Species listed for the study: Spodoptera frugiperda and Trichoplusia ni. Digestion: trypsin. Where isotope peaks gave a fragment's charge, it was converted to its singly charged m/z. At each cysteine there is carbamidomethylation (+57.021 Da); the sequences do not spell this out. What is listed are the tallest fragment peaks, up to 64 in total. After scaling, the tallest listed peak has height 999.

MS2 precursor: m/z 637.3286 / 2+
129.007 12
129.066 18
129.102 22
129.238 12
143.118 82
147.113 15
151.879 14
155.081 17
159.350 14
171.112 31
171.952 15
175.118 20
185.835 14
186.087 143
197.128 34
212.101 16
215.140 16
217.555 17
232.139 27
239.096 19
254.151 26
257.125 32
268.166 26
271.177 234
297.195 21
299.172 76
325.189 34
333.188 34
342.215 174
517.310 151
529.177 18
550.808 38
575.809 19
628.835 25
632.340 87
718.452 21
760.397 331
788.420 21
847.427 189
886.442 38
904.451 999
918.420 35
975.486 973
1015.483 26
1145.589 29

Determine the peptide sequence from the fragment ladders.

Taking the precursor at m/z 637.3286 with its charge of 2+, we get a neutral mass of 1272.643 Da.

y ions in order from the C-terminus, measured from water plus a proton (19.018):
y1 175.118: +156.100 = R
y2 232.139: +57.021 = G
y3 333.188: +101.049 = T
y5 517.310: +184.122 = possibly A + L/I (order not shown)
y6 632.340: +115.030 = D
y ion 760.397: +128.057 = possibly Q, or A + G (order not shown)
y ion 847.427: +87.030 = S
y ion 904.451: +57.024 = G
y ion 975.486: +71.035 = A
y ion 1145.589: +170.103 = possibly A + V, or G + L/I (order not shown)
Gap between the last y ion and the whole peptide (MH+): 128.06 = possibly Q, or A + G (order not shown)

b-ion ladder, read starting at the N-terminus, from a single proton (1.007):
b ion 129.066: +128.059 = possibly Q, or A + G (order not shown)
b ion 186.087: +57.021 = G
b ion 299.172: +113.085 = L/I

These steps get as far as <128.059>GLAGS<128.057>D<184.122>TGR, leaving the gaps open. Each L may be isoleucine.

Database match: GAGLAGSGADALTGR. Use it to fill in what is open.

Gap 128.059 -> GA (128.059)
Gap 128.057 -> GA (128.059)
Gap 184.122 -> AL (184.121)
Calculated mass 1272.642 Da; observed 1272.643 Da.

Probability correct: 99%
Identified fragments: 904.451 y10 | 975.486 y11 | 760.397 y8 | 271.177 a4 | 847.427 y9 | 517.310 y5 | 186.087 b3 | 632.340 y6 | 143.118 int GL-CO | 299.172 b4 | 886.442 y10-H2O | 197.128 int LT-H2O | 333.188 y3 | 171.112 int GL | 1145.589 y13 | 232.139 y2 | 175.118 y1 | 129.066 b2 | 215.140 int LT